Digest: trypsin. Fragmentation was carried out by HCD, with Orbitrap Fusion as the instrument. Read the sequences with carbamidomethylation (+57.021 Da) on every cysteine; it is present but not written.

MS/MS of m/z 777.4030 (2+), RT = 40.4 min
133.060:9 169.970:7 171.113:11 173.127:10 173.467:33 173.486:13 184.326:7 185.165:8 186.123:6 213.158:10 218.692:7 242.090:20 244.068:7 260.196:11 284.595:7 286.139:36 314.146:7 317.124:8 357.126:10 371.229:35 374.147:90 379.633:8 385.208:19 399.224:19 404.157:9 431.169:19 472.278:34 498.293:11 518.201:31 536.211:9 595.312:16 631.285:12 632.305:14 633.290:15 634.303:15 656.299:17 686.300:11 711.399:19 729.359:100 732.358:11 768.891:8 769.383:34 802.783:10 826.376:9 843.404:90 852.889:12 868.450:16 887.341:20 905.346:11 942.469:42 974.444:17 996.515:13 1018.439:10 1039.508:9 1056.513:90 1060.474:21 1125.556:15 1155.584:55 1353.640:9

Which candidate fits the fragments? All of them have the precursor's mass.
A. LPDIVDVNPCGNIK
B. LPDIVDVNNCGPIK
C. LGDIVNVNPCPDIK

Choice C, LGDIVNVNPCPDIK. Matched ions (b and y): 1 for A, 1 for B and 13 for C.

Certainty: 0.99
Ions assigned: 171.113 [b2], 185.165 [internal IV-CO], 213.158 [internal IV], 260.196 [y2], 286.139 [b3], 371.229 [a4], 385.208 [internal GDIV], 399.224 [b4], 472.278 [y4], 498.293 [b5], 595.312 [b6-NH3], 632.305 [y5], 711.399 [b7], 729.359 [y6], 768.891 [p-NH3²⁺], 826.376 [y7-NH3], 843.404 [y7], 942.469 [y8], 1056.513 [y9], 1155.584 [y10]